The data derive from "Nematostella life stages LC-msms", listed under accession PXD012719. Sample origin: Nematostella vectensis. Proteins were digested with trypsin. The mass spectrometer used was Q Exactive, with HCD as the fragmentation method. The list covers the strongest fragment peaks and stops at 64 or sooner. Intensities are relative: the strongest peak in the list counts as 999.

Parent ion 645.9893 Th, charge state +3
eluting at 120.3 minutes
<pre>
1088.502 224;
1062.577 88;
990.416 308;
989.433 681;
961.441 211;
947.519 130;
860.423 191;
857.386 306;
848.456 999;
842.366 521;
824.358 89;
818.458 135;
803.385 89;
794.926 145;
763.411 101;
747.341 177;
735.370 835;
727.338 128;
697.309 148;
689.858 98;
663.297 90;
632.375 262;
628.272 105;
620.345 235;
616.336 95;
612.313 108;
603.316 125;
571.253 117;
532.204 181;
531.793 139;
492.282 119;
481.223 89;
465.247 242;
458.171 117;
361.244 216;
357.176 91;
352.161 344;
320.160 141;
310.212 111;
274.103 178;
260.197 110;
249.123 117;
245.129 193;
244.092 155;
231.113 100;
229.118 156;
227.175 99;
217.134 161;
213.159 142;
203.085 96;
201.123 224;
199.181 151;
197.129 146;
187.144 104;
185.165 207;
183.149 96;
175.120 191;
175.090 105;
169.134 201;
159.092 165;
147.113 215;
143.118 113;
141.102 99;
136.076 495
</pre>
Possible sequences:
  VDHIFDDFVIDQMTLK (prob. 99%)
Molecular formula: C88H134N20O27S; Theoretical neutral mass: 1934.9448 Da; Precursor error: +0.7 ppm; Matched intensity: 52%; Protein: Dolichyl-diphosphooligosaccharide--protein glycosyltransferase subunit 1 (NEMVEDRAFT_v1g241029, A7RVR9); Organism: Nematostella vectensis; Specificity: one end was not made by the enzyme
Identified fragments: 147.113 -> y1; 260.197 -> y2; 361.244 -> y3; 492.282 -> y4; 620.345 -> y5; 735.370 -> y6; 848.456 -> y7; 947.519 -> y8; 352.161 -> b3; 465.247 -> b4; 612.313 -> b5; 727.338 -> b6; 842.366 -> b7; 989.433 -> b8; 1088.502 -> b9; 603.316 -> y5-NH3; 824.358 -> b7-H2O; 961.441 -> a8; 185.165 -> int. VI-CO; 201.123 -> int. ID-CO; 213.159 -> int. VI; 229.118 -> int. ID; 244.092 -> int. DQ; 357.176 -> int. IDQ